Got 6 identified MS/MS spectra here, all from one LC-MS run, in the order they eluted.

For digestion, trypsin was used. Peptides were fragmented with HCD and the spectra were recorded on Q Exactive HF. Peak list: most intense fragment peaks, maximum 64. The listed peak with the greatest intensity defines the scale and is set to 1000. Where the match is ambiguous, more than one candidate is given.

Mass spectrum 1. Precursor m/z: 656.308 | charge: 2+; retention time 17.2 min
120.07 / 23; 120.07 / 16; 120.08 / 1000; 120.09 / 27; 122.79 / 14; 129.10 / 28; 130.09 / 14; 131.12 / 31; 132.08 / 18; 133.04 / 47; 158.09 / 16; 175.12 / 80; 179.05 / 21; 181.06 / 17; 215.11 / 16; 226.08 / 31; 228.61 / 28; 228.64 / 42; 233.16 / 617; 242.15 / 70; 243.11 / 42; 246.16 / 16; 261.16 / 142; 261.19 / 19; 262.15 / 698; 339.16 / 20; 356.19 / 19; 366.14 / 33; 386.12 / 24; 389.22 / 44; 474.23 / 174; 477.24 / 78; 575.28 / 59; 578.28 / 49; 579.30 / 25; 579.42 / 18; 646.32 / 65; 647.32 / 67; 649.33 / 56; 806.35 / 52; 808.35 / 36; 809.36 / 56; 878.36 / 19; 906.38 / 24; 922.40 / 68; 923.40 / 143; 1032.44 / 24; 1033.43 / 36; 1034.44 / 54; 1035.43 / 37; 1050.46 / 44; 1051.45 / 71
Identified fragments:
175.12	y1 +R
262.15	y2 +S
474.23	y4 +PD
575.28	y5 +T
646.32	y6 +A
806.35	y7 +C(cam)
261.16	b2 +FL
389.22	b3 +Q
158.09	y1-NH3
233.16	a2
215.11	int QN-CO
242.15	int LQ
243.11	int QN
356.19	int LQN
120.08	immonium F
133.04	immonium C(cam)
647.32	y6 isotope
Interpretation: FLQNC(cam)ATPDSR with an M+3 precursor - 99%
Precursor neutral mass: 1310.601 Da (M+3 peak)

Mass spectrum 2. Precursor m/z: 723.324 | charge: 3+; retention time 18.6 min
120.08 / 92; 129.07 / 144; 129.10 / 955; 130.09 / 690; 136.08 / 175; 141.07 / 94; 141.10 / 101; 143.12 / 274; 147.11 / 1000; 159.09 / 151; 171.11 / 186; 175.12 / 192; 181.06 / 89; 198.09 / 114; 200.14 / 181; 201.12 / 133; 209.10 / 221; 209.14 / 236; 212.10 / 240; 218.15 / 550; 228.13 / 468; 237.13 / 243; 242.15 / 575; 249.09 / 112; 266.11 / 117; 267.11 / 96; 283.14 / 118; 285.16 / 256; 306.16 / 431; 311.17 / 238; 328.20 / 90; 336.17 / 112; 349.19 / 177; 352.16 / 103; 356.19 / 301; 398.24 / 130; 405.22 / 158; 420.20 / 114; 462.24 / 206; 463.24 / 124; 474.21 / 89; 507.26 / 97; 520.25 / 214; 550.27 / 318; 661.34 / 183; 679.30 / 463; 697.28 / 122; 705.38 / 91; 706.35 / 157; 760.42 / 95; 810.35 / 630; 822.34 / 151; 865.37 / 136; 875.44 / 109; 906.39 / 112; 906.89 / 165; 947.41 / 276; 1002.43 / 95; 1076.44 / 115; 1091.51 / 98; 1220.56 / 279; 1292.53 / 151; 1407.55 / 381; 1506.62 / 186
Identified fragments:
147.11	y1 +K
218.15	y2 +A
349.19	y3 +M
463.24	y4 +N
550.27	y5 +S
679.30	y6 +E
810.35	y7 +M
947.41	y8 +H
474.21	y8++
1076.44	y9 +E
1292.53	y11 +SE
1407.55	y12 +D
1506.62	y13 +V
822.34	y14++ +H
906.39	y16++ +PA
129.07	b2 +AG
242.15	b3 +I
356.19	b4 +N
661.34	b7 +PAH
760.42	b8 +V
875.44	b9 +D
1091.51	b11 +SE
1220.56	b12 +E
129.10	y1-H2O
130.09	y1-NH3
200.14	y2-H2O
201.12	y2-NH3
507.26	b6-NH3
328.20	a4
143.12	int GI-CO
171.11	int GI
209.10	int AH
209.14	int HV-CO
212.10	int NP
228.13	int IN
237.13	int HV
267.11	int EH
283.14	int NPA
285.16	int GIN
306.16	int PAH
352.16	int HVD
405.22	int PAHV
420.20	int NPAH
520.25	int PAHVD
906.89	y16++ isotope
Interpretation: AGINPAHVDSEEHMESNMAK with an M+1 precursor - 99%
Precursor neutral mass: 2166.950 Da (M+1 peak)

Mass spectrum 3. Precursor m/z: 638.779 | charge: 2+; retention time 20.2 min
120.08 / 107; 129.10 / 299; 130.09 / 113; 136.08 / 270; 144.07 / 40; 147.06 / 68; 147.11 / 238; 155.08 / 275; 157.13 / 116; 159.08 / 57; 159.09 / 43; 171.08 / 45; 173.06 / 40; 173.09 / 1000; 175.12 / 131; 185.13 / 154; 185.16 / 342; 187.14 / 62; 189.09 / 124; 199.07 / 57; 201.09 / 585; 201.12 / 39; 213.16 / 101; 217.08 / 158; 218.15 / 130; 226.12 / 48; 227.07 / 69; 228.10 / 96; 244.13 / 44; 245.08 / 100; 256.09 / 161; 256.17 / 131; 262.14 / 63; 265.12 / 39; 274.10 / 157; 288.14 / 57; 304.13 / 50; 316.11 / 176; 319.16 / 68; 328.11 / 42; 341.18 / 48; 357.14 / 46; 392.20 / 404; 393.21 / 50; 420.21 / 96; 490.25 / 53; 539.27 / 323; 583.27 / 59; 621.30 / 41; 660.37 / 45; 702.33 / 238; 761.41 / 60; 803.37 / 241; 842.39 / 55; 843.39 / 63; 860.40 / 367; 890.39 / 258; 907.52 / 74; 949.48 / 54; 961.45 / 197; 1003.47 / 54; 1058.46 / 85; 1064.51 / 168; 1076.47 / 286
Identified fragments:
147.11	y1 +K
218.15	y2 +A
392.20	y3 +C(pam)
539.27	y4 +F
702.33	y5 +Y
803.37	y6 +T
860.40	y7 +G
961.45	y8 +T
1076.47	y9 +D
201.09	b2 +AE
316.11	b3 +D
129.10	y1-H2O
130.09	y1-NH3
201.12	y2-NH3
842.39	y7-H2O
1058.46	y9-H2O
173.09	a2
159.08	int TG
189.09	int DT-CO
199.07	int DT-H2O
217.08	int DT
227.07	int ED-H2O
245.08	int ED
256.09	int DTG-H2O
265.12	int TY
274.10	int DTG
120.08	immonium F
136.08	immonium Y
Interpretation: AEDTGTYFC(pam)AK - 90%
Precursor neutral mass: 1275.543 Da

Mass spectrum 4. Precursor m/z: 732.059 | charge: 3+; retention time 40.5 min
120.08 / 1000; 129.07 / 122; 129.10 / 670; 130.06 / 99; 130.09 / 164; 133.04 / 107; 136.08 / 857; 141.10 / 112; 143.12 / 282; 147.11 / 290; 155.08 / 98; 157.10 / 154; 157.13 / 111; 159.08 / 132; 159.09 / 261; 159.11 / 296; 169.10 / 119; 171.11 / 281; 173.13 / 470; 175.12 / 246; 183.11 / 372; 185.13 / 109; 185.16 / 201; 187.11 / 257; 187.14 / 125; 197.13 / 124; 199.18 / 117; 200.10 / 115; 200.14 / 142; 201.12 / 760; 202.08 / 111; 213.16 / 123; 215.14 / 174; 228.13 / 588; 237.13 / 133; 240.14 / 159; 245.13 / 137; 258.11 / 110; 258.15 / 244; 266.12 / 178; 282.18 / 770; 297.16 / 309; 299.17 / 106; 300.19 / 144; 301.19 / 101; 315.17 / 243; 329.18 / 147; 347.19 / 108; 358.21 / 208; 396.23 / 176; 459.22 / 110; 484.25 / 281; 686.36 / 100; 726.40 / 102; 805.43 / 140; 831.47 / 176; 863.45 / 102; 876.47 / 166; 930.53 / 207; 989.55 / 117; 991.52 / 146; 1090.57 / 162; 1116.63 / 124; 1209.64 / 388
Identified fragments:
347.19	y3 +QVT
484.25	y4 +H
299.17	y5++ +I
805.43	y7 +HA
876.47	y8 +A
989.55	y9 +L
1209.64	y11 +GY
201.12	b2 +IS
300.19	b3 +V
329.18	y3-H2O
183.11	b2-H2O
282.18	b3-H2O
173.13	a2
228.13	int VAG
240.14	int SVA-H2O
258.15	int SVA
315.17	int SVAG
136.08	immonium Y
Interpretation: ISVAGVASSNVGYLAHAIHQVT - 90%
Precursor neutral mass: 2193.155 Da

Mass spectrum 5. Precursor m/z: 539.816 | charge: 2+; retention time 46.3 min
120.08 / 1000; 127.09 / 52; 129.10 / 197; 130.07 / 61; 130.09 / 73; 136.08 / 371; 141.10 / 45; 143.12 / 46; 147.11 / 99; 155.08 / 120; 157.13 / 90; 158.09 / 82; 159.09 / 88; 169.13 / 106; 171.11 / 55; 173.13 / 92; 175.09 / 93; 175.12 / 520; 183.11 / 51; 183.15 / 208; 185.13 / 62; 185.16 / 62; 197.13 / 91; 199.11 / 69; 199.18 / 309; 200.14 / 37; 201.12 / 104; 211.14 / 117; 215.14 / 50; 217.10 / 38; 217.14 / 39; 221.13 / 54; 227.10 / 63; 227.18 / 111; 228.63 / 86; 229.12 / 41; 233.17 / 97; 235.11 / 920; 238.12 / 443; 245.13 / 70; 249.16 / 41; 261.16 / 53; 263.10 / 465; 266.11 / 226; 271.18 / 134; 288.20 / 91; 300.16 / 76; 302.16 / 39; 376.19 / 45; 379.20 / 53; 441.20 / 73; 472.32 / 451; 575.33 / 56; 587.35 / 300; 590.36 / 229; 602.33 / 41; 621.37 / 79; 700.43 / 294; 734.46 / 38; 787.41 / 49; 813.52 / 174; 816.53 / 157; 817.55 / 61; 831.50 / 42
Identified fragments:
175.12	y1 +R
288.20	y2 +L
472.32	y4 +AI
587.35	y5 +D
700.43	y6 +I
813.52	y7 +L
263.10	b2 +DF
376.19	b3 +L
158.09	y1-NH3
271.18	y2-NH3
235.11	a2
157.13	int AI-CO
185.13	int AI
199.18	int LI-CO
201.12	int ID-CO
227.18	int LI
229.12	int ID
233.17	int FL-CO
261.16	int FL
300.16	int IDA
120.08	immonium F
Interpretation: DFLIDAILR with an M+3 precursor - 99%
Precursor neutral mass: 1077.617 Da (M+3 peak)

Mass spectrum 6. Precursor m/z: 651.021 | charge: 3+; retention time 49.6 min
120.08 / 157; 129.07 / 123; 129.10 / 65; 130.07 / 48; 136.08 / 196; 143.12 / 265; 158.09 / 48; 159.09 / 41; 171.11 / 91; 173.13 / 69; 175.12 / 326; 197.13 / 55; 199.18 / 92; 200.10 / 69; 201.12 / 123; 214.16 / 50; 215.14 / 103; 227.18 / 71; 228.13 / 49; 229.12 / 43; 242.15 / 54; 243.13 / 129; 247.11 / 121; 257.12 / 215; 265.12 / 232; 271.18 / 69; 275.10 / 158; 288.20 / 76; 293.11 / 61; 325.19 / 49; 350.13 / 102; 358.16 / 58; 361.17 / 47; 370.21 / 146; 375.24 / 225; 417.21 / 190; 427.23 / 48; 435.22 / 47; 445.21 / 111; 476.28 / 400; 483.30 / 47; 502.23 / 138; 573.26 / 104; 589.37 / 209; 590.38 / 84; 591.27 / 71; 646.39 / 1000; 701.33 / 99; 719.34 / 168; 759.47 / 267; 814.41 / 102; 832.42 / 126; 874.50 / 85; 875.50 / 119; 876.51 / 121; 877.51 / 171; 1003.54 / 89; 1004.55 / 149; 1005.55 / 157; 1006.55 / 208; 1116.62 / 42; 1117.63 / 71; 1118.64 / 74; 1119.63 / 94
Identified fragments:
175.12	y1 +R
288.20	y2 +I
375.24	y3 +S
476.28	y4 +T
589.37	y5 +L
646.39	y6 +G
759.47	y7 +L
874.50	y8 +D
1003.54	y9 +E
1116.62	y10 +L
293.11	b2 +EY
350.13	b3 +G
591.27	b6 +IGA
719.34	b7 +Q
832.42	b8 +I
158.09	y1-NH3
271.18	y2-NH3
275.10	b2-H2O
445.21	b4-H2O
502.23	b5-H2O
573.26	b6-H2O
701.33	b7-H2O
814.41	b8-H2O
265.12	a2
129.07	int GA
143.12	int GI-CO
171.11	int GI
173.13	int SI-CO
197.13	int LT-H2O
199.18	int IL-CO
200.10	int AQ
201.12	int SI
214.16	int QI-CO
215.14	int LT
227.18	int IL
228.13	int GIG
229.12	int DL
242.15	int QI
243.13	int LE
257.12	int GAQ
358.16	int LED
370.21	int IGAQ
136.08	immonium Y
875.50	y8 isotope
876.51	y8 2nd isotope
877.51	y8 3rd isotope
1004.55	y9 isotope
1005.55	y9 2nd isotope
1006.55	y9 3rd isotope
1117.63	y10 isotope
1118.64	y10 2nd isotope
1119.63	y10 3rd isotope
Interpretation: EYGIGAQILEDLGLTSIR with an M+3 precursor - 99%
Precursor neutral mass: 1950.041 Da (M+3 peak)